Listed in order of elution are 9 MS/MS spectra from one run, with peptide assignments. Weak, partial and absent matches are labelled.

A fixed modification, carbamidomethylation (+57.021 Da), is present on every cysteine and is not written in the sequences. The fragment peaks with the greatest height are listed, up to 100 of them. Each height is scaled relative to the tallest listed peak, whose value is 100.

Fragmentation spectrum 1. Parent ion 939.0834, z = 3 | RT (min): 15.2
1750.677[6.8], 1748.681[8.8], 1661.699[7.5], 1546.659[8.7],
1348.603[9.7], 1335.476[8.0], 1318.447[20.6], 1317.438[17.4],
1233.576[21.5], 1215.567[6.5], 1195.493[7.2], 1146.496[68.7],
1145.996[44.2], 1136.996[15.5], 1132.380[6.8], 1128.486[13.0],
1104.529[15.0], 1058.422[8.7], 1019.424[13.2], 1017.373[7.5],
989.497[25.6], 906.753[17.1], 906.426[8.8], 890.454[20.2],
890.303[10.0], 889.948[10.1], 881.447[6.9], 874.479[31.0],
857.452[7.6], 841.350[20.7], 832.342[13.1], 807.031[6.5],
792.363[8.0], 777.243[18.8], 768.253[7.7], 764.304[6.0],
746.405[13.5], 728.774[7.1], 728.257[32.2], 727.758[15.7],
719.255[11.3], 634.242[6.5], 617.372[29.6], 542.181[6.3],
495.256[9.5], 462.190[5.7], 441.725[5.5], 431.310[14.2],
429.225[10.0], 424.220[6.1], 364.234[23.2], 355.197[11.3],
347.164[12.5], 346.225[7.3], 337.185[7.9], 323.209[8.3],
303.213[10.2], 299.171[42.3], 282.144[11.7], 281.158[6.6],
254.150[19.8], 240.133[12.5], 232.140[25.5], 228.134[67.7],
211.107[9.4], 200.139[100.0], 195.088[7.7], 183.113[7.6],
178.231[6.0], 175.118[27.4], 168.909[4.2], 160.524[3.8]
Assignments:
175.118 → y1
303.213 → y2
431.310 → y3
617.372 → y5
746.405 → y6
874.479 → y7
989.497 → y8
495.256 → y8++
1104.529 → y9
1233.576 → y10
1348.603 → y11
228.134 → b2
299.171 → b3
857.452 → y7-NH3
429.225 → y7-NH3++
1215.567 → y10-H2O
1546.659 → y13-H3PO4
1661.699 → y14-H3PO4
1019.424 → y18-H3PO4++
1145.996 → y21-H3PO4++
211.107 → b2-NH3
281.158 → b3-H2O
282.144 → b3-NH3
254.150 → b5-NH3++
200.139 → a2
906.426 → precursor-H3PO4+++
355.197 → internal-PGVT
906.753 → precursor-H3PO4+++ isotope
1146.496 → y21-H3PO4++ isotope
Best match: NLAKPGVTSTSDS[Phospho]EDEDDQEGEKKR - 50% or NLAKPGVTSTS[Phospho]DSEDEDDQEGEKKR - 15% or NLAKPGVTS[Phospho]TSDSEDEDDQEGEKKR - 15% or NLAKPGVT[Phospho]STSDSEDEDDQEGEKKR - 10%

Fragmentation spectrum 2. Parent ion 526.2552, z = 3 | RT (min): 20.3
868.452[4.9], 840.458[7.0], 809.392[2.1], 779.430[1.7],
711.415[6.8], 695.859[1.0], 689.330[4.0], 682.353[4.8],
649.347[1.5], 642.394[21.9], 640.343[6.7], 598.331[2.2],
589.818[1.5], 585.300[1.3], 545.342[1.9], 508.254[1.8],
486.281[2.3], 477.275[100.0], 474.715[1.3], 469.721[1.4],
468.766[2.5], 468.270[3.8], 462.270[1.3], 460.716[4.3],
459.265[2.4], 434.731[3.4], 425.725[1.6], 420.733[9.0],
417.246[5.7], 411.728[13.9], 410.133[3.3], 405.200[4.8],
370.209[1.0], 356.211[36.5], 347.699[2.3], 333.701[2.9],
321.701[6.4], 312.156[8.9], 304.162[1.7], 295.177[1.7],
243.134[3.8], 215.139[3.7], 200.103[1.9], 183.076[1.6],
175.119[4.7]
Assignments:
175.119 → y1
585.300 → y5
682.353 → y6
474.715 → y8++
689.330 → y12++
200.103 → b2
425.725 → y8-H3PO4++
589.818 → y11-H3PO4++
640.343 → y12-H3PO4++
183.076 → b2-NH3
Best match: AQTTARVS[Phospho]PPESPR - 85%
Molecular formula: C62H106N21O25P | Order not shown by the fragments: A1-Q2, T3-R6, V7-S8, P10-P13

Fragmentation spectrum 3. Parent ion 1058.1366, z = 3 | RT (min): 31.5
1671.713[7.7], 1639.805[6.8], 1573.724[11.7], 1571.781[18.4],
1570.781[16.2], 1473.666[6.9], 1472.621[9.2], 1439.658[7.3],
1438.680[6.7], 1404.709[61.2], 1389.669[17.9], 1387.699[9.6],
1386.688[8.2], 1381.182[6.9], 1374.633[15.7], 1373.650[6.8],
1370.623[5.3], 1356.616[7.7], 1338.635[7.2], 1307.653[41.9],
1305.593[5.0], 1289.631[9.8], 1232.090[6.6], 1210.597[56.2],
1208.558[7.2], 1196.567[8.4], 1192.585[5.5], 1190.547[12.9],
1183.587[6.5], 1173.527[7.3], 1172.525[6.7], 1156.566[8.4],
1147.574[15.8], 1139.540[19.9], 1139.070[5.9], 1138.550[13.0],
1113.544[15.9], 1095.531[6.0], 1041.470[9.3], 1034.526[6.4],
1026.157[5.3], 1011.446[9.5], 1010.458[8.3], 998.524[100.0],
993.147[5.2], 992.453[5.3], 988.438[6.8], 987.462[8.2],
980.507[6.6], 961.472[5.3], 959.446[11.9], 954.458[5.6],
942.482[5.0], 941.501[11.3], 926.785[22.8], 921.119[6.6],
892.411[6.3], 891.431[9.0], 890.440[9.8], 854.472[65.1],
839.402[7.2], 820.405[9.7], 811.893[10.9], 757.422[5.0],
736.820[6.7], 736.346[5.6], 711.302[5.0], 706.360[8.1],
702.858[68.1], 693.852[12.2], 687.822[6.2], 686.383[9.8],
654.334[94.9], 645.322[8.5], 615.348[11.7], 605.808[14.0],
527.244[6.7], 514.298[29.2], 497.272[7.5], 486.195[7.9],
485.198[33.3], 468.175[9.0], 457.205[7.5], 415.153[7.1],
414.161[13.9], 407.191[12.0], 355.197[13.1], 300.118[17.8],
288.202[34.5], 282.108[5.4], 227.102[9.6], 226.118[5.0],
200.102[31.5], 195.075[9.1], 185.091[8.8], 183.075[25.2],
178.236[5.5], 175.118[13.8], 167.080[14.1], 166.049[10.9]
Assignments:
175.118 → y1
288.202 → y2
514.298 → y4
615.348 → y5
686.383 → y6
757.422 → y7
854.472 → y8
941.501 → y9
998.524 → y10
1113.544 → y11
1210.597 → y12
605.808 → y12++
1307.653 → y13
654.334 → y13++
1404.709 → y14
702.858 → y14++
200.102 → b2
497.272 → y4-NH3
980.507 → y10-H2O
1095.531 → y11-H2O
1192.585 → y12-H2O
1289.631 → y13-H2O
645.322 → y13-H2O++
1386.688 → y14-H2O
1387.699 → y14-NH3
693.852 → y14-H2O++
1570.781 → y16-H3PO4
183.075 → b2-NH3
167.080 → internal-PS-H2O
185.091 → internal-PS
226.118 → internal-QP
227.102 → internal-PE
282.108 → internal-PSD-H2O
300.118 → internal-PSD
355.197 → internal-PEK
407.191 → internal-PPPD
414.161 → internal-PSDN
485.198 → internal-PSDNA
1571.781 → y16-H3PO4 isotope
Best match: AQPSDNAPEKGNKS[Phospho]PS[Phospho]PPPDGSPAATPEIR - 80% or AQPS[Phospho]DNAPEKGNKSPS[Phospho]PPPDGSPAATPEIR - 10% or AQPS[Phospho]DNAPEKGNKS[Phospho]PSPPPDGSPAATPEIR - 5%

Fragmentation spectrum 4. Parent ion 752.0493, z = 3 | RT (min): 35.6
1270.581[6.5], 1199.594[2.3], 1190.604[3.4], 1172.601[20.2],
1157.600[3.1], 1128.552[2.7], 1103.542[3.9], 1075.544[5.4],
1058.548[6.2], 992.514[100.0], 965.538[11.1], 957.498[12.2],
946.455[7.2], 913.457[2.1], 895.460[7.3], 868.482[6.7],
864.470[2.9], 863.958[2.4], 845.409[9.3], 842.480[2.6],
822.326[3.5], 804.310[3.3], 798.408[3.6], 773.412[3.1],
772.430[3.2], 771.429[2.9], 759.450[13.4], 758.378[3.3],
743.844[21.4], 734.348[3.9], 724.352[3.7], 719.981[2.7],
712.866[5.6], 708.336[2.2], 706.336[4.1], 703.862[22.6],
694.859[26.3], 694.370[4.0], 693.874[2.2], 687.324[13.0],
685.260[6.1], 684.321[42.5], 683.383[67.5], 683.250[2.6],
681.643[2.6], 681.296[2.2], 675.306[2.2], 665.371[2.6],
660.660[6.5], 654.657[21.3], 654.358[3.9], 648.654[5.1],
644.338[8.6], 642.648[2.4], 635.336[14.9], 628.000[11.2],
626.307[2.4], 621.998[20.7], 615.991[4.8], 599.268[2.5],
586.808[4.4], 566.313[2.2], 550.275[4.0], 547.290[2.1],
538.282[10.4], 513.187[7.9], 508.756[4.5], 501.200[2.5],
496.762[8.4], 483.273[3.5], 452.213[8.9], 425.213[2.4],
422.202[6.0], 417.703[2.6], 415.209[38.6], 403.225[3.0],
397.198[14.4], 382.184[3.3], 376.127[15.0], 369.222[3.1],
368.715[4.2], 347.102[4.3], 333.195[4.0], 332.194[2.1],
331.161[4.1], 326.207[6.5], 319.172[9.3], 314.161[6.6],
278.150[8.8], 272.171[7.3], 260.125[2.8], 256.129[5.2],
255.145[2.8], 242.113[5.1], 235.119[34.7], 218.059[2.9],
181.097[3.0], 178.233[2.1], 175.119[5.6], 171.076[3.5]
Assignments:
175.119 → y1
272.171 → y2
369.222 → y3
759.450 → y7
260.125 → b3
331.161 → b4
255.145 → y2-NH3
842.480 → y8-H3PO4
1075.544 → y19-NH3++
171.076 → b2-H2O
242.113 → b3-H2O
Best match: STAAVSYTNYKKT[Phospho]PPPVPPR - 75% or STAAVS[Phospho]YTNYKKTPPPVPPR - 5%

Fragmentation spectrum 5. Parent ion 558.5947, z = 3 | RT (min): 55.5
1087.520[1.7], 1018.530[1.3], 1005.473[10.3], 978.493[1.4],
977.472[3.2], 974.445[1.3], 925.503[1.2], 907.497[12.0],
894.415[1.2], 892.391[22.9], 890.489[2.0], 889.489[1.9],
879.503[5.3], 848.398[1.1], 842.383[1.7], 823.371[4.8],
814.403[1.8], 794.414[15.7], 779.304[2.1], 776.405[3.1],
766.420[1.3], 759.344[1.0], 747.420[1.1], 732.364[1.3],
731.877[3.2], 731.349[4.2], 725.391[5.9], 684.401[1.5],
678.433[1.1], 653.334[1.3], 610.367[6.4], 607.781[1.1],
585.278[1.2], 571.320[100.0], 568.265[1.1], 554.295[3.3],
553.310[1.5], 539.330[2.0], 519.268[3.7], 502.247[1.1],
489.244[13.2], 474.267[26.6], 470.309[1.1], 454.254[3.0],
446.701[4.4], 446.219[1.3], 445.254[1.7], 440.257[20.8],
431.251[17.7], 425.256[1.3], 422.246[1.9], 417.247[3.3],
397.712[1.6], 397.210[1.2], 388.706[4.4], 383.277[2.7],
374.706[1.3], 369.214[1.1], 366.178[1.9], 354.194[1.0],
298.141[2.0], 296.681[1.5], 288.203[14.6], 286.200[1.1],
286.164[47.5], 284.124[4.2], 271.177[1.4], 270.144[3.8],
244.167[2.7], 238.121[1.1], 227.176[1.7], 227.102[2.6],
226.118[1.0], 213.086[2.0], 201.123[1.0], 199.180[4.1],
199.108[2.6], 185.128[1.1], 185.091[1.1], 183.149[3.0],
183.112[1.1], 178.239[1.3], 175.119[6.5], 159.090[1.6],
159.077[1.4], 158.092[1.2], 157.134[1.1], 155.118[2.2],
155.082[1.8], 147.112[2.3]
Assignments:
175.119 → y1
288.203 → y2
417.247 → y3
474.267 → y4
571.320 → y5
286.164 → y5++
684.401 → y6
227.176 → b2
383.277 → b3
470.309 → b4
823.371 → b7
158.092 → y1-NH3
271.177 → y2-NH3
553.310 → y5-H2O
554.295 → y5-NH3
539.330 → b5-H3PO4
610.367 → b6-H3PO4
725.391 → b7-H3PO4
892.391 → b8-H3PO4
446.701 → b8-H3PO4++
1005.473 → b9-H3PO4
199.180 → a2
155.082 → internal-PG
284.124 → internal-PGE
397.210 → internal-LPGE
Best match: LLRSS[Phospho]ADS[Phospho]LPGELR - 90% or LLRS[Phospho]SADS[Phospho]LPGELR - 10%
Molecular formula: C64H114N20O28P2 | Order not shown by the fragments: S5-D7

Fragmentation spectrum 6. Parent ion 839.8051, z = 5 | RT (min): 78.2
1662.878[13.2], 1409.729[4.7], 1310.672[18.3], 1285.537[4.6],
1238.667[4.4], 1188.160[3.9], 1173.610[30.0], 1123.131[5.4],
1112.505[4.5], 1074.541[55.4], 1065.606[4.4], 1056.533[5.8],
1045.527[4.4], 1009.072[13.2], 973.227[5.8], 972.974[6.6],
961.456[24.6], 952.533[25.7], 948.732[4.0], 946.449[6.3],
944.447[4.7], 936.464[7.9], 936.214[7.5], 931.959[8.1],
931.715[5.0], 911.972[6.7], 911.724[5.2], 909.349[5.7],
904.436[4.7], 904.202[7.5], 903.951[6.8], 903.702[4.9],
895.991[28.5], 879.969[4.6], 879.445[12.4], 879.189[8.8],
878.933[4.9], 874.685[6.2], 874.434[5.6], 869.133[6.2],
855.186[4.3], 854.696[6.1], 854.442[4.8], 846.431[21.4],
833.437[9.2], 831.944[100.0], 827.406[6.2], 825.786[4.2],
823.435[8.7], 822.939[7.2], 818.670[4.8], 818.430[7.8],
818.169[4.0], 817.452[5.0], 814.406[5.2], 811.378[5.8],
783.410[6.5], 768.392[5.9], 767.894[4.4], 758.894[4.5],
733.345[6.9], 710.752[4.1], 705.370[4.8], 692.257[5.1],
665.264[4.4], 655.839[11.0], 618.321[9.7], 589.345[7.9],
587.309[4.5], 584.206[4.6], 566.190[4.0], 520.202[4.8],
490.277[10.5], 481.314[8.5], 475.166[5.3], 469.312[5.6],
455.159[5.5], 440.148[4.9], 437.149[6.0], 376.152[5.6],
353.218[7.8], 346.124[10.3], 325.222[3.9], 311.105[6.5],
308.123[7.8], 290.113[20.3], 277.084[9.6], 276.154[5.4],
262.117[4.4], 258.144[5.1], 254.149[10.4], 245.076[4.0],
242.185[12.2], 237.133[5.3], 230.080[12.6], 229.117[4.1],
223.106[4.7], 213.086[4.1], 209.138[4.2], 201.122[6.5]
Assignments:
276.154 → y2
618.321 → y5
733.345 → y6
846.431 → y7
961.456 → y8
1074.541 → y9
1173.610 → y10
587.309 → y10++
1310.672 → y11
655.839 → y11++
1409.729 → y12
705.370 → y12++
783.410 → y14++
1662.878 → y15
831.944 → y15++
895.991 → y16++
952.533 → y17++
1009.072 → y18++
710.752 → y19+++
1123.131 → y20++
825.786 → y22+++
308.123 → b3
455.159 → b4
584.206 → b5
258.144 → y2-H2O
1056.533 → y9-H2O
822.939 → y15-H2O++
823.435 → y15-NH3++
290.113 → b3-H2O
437.149 → b4-H2O
520.202 → b5-CH4SO
566.190 → b5-H2O
665.264 → b6-H2O
201.122 → internal-EV-CO
209.138 → internal-VH-CO
229.117 → internal-EV
237.133 → internal-VH
242.185 → internal-LK
245.076 → internal-ED
254.149 → internal-PGV
277.084 → internal-M[Oxidation]E
311.105 → internal-YM[Oxidation]
346.124 → internal-TED
353.218 → internal-PGVV
376.152 → internal-M[Oxidation]EV
440.148 → internal-YM[Oxidation]E
475.166 → internal-ETED
490.277 → internal-PGVVH
589.345 → internal-PGVVHV
Best match: GSYM[Oxidation]EVEDNRS[Phospho]QVETEDLILKPGVVHVIDIDRGEEK - 65% or GSYM[Oxidation]EVEDNRSQVET[Phospho]EDLILKPGVVHVIDIDRGEEK - 30%

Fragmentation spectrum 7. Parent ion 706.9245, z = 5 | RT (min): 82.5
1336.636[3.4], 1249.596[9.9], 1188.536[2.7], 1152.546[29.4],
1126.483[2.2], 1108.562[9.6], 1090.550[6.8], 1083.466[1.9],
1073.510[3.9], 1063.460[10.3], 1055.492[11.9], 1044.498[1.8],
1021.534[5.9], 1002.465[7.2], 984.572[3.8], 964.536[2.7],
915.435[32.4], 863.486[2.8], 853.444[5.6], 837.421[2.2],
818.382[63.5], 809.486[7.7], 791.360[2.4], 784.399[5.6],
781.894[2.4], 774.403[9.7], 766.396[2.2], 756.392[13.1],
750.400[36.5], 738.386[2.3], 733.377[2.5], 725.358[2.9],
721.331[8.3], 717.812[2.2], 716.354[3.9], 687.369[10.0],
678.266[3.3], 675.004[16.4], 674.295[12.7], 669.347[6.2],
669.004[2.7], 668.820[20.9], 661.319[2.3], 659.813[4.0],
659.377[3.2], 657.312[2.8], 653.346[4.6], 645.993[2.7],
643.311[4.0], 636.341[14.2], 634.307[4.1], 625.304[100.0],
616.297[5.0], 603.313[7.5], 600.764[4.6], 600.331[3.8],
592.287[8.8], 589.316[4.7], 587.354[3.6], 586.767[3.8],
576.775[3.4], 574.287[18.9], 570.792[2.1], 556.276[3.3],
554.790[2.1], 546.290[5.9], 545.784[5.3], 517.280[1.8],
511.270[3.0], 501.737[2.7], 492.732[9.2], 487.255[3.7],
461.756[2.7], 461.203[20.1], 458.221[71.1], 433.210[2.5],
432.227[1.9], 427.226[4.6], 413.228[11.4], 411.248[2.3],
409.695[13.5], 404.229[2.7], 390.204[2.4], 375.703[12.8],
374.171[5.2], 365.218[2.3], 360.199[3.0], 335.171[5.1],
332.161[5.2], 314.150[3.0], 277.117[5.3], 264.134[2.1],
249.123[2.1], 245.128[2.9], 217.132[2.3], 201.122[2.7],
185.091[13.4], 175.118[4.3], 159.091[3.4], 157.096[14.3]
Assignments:
175.118 → y1
411.248 → y3
653.346 → y5
750.400 → y6
375.703 → y6++
863.486 → y7
964.536 → y8
791.360 → y20+++
185.091 → b2
784.399 → b7
1044.498 → b9
733.377 → y6-NH3
766.396 → b7-H2O
432.227 → b8-H2O++
157.096 → a2
159.091 → imm W
Best match: SPWGKLDPYDSSEDDKEY[Phospho]VGFATLPNQVHR - 40% or SPWGKLDPYDS[Phospho]SEDDKEYVGFATLPNQVHR - 15% or SPWGKLDPY[Phospho]DSSEDDKEYVGFATLPNQVHR - 10% or SPWGKLDPYDSS[Phospho]EDDKEYVGFATLPNQVHR - 10%

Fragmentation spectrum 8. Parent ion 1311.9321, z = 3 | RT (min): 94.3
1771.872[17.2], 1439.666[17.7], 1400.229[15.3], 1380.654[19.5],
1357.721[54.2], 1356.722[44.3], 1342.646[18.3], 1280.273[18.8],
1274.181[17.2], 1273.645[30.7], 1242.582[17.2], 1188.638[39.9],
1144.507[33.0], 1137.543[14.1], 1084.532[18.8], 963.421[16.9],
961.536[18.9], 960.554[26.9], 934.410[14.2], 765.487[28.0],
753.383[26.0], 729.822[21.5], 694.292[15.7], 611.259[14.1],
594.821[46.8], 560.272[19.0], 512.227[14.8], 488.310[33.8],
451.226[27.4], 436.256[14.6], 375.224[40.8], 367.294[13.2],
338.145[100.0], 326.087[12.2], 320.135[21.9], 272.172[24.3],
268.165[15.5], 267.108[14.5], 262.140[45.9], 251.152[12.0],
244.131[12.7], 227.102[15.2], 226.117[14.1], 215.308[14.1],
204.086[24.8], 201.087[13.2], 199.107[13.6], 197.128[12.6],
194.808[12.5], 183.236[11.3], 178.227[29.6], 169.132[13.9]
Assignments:
262.140 → y2
375.224 → y3
488.310 → y4
960.554 → y8
1273.645 → y11
201.087 → b2
338.145 → b3
451.226 → b4
226.117 → b4++
611.259 → b5
244.131 → y2-H2O
320.135 → b3-H2O
694.292 → b6-H2O
1144.507 → b10-H3PO4
268.165 → internal-PVA
512.227 → internal-HICT
Best match: AEHICTYSLS[Phospho]PSELPVASVEKDS[Phospho]PESPFEVIIDK - 35% or AEHICTYSLS[Phospho]PSELPVASVEKDSPES[Phospho]PFEVIIDK - 10% or AEHICTYS[Phospho]LSPSELPVASVEKDS[Phospho]PESPFEVIIDK - 10% or AEHICTYSLS[Phospho]PS[Phospho]ELPVASVEKDSPESPFEVIIDK - 5%

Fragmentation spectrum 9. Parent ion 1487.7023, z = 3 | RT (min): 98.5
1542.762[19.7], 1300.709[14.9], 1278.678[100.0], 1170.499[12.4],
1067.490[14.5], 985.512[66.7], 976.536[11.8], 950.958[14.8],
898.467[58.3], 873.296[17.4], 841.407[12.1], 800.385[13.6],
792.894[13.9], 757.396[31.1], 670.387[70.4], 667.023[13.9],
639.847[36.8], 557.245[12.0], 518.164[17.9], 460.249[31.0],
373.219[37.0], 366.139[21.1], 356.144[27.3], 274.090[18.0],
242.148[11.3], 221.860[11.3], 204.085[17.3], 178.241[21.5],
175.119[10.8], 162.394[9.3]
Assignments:
175.119 → y1
373.219 → y3
460.249 → y4
670.387 → y6
985.512 → y9
1278.678 → y12
639.847 → y12++
242.148 → b2
800.385 → b14-H3PO4++
356.144 → internal-PEE
366.139 → internal-LT[Phospho]A
Best match: QLT[Phospho]ACPELPHNVQEILGLAQPEEPSS[Phospho]PSPPVSPMPLSPTR - 20% or QLTACPELPHNVQEILGLAQPEEPSS[Phospho]PS[Phospho]PPVSPMPLSPTR - 10% or QLT[Phospho]ACPELPHNVQEILGLAQPEEPSSPS[Phospho]PPVSPMPLSPTR - 10% or QLTACPELPHNVQEILGLAQPEEPS[Phospho]S[Phospho]PSPPVSPMPLSPTR - 5%

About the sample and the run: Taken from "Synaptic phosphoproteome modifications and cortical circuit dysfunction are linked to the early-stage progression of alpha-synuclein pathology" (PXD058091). This sample is of Mus musculus origin. Conditions of this sample: strain: C57; material: sensorimotor cortex homogenate; treatment: alpha-synuclein preformed fibrils; time: 3 months post-injection; extract: phosphopeptide enrichment (PolyMAC). Cleaved with trypsin. Recorded with HCD fragmentation (instrument: Orbitrap Fusion Lumos).